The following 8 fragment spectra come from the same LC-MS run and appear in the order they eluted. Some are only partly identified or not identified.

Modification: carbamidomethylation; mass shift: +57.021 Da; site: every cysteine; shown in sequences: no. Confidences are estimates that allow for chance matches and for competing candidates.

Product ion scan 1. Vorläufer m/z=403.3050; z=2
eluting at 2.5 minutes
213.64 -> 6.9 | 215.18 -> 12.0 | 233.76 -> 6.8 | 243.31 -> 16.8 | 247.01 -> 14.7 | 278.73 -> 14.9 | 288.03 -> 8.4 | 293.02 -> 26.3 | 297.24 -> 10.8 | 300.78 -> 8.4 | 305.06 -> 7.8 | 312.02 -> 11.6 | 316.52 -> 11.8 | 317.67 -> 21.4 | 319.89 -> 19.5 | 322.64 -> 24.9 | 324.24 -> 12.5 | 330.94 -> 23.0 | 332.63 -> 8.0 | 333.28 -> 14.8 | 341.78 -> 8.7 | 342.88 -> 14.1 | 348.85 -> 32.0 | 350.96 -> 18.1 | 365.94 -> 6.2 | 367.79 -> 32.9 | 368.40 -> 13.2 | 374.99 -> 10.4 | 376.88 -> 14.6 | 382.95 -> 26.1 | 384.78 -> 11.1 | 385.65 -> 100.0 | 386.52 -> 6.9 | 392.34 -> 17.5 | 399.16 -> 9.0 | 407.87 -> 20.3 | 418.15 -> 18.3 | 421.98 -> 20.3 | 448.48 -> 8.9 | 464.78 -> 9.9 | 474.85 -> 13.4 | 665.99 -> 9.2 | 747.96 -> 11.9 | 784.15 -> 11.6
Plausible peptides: unassigned

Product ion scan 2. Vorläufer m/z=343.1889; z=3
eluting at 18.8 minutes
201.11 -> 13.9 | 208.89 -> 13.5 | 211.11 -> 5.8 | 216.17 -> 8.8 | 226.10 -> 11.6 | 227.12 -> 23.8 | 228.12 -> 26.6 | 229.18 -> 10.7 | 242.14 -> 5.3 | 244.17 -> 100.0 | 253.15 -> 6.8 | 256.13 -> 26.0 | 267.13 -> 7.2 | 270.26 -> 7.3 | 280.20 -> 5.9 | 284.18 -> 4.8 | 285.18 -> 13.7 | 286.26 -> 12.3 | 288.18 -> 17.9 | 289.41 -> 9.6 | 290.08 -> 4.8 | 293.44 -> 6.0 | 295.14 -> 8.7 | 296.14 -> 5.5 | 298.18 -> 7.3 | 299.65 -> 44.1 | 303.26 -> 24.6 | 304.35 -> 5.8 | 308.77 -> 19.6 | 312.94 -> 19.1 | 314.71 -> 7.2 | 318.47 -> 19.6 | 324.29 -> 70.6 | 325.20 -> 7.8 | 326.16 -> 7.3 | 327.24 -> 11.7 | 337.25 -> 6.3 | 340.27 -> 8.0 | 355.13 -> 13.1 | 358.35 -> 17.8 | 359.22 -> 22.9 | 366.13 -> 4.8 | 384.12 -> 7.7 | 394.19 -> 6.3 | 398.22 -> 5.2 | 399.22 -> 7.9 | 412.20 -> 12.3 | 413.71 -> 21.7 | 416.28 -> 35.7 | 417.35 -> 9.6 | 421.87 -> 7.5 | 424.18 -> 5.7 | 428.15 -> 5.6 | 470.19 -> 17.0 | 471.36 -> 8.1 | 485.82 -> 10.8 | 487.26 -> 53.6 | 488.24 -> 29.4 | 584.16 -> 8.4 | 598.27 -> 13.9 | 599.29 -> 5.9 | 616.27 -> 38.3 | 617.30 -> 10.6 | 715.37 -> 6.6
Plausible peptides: no confident match

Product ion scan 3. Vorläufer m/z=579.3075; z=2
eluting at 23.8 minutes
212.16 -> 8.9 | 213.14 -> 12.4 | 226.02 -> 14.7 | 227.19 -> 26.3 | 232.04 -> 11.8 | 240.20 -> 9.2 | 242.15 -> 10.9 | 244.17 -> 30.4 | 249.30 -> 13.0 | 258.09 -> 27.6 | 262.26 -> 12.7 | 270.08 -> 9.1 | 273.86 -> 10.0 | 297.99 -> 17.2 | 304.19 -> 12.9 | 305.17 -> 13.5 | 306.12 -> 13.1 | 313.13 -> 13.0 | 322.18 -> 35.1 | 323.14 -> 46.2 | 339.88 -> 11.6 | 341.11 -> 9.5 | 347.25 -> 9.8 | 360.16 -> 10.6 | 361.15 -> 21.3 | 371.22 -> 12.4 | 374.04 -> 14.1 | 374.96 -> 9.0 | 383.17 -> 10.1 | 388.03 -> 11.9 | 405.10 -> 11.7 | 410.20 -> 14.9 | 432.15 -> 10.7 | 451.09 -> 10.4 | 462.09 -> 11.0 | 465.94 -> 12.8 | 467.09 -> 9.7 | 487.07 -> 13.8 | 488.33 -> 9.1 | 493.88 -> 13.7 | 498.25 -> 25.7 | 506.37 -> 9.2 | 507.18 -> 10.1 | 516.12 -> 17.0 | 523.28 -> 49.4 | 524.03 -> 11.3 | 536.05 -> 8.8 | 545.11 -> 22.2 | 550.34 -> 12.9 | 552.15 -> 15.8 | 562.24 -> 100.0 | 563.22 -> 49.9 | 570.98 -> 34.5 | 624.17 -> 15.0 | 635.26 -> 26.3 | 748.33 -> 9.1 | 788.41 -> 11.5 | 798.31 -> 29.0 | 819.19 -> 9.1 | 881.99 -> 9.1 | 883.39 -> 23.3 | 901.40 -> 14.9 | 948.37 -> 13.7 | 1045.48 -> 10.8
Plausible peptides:
1. EQLYHIAQR (confidence 0.40)
2. something unlisted (confidence 0.60)
Identified fragments:
mz,ion
244.17,y(4)++
258.09,b(2)
371.22,b(3)
374.04,y(3)
487.07,y(4)
516.12,b(4)-H2O
570.98,prec-NH3++
624.17,y(5)

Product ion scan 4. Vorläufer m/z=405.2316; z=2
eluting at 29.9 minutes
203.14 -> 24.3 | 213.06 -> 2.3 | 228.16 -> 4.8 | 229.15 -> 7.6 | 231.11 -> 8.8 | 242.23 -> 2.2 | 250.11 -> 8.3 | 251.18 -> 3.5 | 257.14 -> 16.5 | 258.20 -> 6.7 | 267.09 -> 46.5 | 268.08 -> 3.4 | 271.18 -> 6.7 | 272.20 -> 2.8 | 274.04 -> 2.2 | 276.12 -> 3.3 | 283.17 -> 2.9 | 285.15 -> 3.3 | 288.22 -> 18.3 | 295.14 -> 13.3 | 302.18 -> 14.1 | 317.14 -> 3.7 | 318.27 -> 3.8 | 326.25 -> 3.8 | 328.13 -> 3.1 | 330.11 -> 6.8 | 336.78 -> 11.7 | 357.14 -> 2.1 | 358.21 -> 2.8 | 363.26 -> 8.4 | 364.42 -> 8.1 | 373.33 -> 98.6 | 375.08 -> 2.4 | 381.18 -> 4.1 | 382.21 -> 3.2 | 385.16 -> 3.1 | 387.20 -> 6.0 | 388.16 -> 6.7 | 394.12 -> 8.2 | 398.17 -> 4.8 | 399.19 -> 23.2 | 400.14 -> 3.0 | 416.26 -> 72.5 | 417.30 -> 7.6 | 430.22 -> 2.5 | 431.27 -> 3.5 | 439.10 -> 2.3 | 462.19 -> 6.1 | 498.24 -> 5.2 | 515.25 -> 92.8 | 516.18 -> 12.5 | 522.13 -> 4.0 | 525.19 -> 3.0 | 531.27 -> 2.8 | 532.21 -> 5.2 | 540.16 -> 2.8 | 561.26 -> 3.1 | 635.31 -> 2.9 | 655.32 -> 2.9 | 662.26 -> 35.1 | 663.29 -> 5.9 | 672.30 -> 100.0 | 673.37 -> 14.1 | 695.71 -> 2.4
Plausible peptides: not identified

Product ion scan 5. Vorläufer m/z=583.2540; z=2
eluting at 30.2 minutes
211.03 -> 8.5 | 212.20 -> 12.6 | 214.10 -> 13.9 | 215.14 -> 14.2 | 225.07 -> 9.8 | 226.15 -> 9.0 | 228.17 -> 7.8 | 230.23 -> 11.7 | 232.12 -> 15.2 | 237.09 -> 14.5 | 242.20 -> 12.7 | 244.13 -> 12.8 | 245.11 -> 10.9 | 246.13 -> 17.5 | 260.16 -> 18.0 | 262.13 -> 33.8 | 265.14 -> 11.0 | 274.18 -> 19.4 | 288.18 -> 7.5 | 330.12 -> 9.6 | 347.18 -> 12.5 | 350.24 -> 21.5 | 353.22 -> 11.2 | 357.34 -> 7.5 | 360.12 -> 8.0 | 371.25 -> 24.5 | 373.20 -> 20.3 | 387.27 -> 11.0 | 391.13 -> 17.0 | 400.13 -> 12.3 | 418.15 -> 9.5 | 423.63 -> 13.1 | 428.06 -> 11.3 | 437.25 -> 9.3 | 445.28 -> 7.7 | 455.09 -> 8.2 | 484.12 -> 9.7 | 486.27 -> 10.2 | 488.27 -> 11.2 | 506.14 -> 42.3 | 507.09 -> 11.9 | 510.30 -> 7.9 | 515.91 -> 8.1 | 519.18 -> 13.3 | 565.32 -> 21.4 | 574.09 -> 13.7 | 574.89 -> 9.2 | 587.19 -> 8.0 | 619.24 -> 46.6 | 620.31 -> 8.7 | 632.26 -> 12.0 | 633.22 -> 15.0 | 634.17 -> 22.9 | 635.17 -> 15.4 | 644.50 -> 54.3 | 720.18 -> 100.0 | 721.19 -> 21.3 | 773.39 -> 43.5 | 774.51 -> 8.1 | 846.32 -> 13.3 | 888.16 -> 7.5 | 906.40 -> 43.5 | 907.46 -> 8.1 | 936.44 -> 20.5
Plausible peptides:
1. DGSWTLDEDK (confidence 0.95)
Molecular formula: C49H72N12O21
Monoisotopic mass: 1164.4935 Da
Precursor mass error: -0.0 ppm
Matched intensity: 37%
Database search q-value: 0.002
From protein: Trifunctional nucleotide phosphoesterase protein YfkN (yfkN, O34313)
Location: 1185-1194
Identified fragments:
mz,ion
232.12,a(3)
244.13,y(2)-H2O
260.16,b(3)
262.13,y(2)
391.13,y(3)
418.15,a(4)
428.06,b(4)-H2O
506.14,y(4)
507.09,y(4) isotope
619.24,y(5)
620.31,y(5) isotope
720.18,y(6)
721.19,y(6) isotope
906.40,y(7)
907.46,y(7) isotope

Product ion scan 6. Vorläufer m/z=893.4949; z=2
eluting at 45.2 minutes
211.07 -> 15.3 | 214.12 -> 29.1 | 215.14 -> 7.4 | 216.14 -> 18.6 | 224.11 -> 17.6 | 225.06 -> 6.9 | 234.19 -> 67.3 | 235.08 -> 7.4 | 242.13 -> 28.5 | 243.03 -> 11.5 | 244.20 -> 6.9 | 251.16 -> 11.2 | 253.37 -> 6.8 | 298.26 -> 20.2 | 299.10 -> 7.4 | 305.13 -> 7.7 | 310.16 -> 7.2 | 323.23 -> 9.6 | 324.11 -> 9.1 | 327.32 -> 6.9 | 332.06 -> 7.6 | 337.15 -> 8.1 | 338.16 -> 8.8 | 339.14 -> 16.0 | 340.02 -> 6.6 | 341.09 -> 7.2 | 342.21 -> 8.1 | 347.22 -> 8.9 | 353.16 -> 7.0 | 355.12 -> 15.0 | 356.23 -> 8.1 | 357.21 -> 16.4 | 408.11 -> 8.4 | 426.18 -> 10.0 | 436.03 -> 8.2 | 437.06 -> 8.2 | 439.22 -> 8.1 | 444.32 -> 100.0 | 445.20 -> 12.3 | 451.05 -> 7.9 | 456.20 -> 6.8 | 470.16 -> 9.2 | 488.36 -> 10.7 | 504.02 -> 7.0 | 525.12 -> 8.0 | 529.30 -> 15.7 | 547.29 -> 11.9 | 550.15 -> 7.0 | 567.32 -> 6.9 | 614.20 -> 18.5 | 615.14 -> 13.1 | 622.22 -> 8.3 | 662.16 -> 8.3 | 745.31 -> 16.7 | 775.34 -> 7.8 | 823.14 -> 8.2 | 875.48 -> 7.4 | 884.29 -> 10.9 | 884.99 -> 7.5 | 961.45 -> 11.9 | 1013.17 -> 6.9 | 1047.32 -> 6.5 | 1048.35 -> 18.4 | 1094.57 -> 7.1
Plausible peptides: no peptide assigned

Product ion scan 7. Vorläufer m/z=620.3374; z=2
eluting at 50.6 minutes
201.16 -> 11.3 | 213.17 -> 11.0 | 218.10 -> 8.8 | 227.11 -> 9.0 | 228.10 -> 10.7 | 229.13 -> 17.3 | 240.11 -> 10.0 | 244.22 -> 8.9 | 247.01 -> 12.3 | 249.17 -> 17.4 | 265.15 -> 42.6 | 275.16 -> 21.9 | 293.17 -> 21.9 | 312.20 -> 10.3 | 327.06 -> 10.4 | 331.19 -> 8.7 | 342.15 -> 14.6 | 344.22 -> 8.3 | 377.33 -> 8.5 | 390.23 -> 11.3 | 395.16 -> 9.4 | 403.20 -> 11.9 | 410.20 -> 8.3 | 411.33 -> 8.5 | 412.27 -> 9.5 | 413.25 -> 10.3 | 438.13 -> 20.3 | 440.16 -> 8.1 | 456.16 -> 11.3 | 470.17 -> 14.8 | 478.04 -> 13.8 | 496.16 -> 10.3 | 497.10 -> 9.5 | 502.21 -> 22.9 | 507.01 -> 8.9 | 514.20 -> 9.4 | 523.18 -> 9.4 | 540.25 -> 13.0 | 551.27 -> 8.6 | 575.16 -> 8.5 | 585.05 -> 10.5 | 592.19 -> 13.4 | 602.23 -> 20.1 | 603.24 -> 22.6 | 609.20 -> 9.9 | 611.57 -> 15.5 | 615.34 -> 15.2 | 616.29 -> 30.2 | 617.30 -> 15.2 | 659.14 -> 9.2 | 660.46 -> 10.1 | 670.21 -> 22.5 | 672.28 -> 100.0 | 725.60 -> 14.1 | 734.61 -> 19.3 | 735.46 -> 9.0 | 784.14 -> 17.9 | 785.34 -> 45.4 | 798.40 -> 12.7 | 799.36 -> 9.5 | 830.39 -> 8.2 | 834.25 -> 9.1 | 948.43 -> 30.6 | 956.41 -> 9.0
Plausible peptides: not identified

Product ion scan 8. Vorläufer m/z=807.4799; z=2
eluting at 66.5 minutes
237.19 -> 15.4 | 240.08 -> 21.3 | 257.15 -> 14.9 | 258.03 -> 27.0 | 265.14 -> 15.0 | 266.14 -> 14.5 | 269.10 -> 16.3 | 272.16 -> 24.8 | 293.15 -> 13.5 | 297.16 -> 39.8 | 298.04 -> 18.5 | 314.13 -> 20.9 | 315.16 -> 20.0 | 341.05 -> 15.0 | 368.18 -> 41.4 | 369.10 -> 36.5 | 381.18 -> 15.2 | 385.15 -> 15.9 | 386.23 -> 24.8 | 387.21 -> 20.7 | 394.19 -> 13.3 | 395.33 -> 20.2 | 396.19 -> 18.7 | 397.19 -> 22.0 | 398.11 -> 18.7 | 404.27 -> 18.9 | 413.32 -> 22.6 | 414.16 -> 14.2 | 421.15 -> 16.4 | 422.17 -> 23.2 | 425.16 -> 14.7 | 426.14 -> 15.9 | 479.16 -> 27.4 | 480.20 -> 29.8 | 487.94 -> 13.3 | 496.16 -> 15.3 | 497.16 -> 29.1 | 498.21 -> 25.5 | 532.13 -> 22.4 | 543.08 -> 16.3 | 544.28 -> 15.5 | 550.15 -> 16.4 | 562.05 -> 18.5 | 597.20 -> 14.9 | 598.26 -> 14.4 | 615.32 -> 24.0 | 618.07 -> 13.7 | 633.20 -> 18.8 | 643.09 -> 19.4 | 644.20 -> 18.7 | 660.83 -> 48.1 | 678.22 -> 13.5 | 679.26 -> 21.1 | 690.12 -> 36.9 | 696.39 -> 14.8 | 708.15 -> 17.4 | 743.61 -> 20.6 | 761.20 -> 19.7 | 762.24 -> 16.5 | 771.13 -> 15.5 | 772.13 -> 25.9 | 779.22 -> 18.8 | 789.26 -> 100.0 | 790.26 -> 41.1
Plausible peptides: unassigned

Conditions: The specimen is from Bacillus subtilis subsp. subtilis NCIB 3610 = ATCC 6051 = DSM 10. Recorded for this sample: strain: NCIB 3610; material: pellicle biofilm cells; time: 32 h. Proteins were digested with trypsin. Fragmentation technique: HCD. The fragment scans are low resolution (about ±0.5 m/z).